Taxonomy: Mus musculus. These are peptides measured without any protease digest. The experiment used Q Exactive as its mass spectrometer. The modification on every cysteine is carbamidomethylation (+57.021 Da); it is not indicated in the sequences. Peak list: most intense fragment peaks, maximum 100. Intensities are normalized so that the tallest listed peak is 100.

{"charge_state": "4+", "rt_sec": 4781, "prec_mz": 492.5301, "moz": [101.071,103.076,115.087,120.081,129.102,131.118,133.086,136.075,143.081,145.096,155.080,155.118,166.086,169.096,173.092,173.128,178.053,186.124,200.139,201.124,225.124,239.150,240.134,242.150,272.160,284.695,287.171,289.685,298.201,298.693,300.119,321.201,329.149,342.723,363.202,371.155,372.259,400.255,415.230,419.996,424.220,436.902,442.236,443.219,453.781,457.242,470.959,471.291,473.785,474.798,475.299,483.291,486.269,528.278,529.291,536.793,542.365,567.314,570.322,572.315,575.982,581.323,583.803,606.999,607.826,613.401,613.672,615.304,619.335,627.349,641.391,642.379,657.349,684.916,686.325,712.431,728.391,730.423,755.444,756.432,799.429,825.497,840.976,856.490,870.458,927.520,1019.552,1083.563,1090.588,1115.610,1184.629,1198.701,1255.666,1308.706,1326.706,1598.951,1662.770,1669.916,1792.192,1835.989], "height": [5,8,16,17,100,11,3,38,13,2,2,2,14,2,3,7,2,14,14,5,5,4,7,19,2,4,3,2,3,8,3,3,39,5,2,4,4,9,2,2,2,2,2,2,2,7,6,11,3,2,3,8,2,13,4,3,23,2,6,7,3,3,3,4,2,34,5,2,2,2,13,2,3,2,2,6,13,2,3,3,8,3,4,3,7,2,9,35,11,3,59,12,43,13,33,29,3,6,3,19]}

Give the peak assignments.
mz,ion
1184.629,y10
1255.666,y11
329.149,y2
136.075,immonium Y
1083.563,y9
613.401,a6
1326.706,y12
1835.989,y17-18
242.150,b2
120.081,immonium F
115.087,int. AA-28
186.124,int. GK
166.086,y1
200.139,int. AK
528.278,y4
1308.706,b13-18
143.081,int. AA
641.391,b6
400.255,int. KSLA
799.429,y15^2
173.128,int. SL-28
457.242,y3
712.431,b7
225.124,b2-17
101.071,immonium Q
201.124,int. SL
321.201,b6^2
287.171,int. TGK
583.803,y10-18^2
173.092,int. AT
575.982,y16^3
363.202,int. AKY
272.160,int. SLA
415.230,int. TGKQ
619.335,y11-18^2
927.520,y17^2
145.096,int. AT-28
155.080,int. AT-18

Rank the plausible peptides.
LQKSLAAATGKQELAKYF
Certainty: 99%

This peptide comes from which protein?
Somatostatin (Sst, P60041), residues 35 to 52.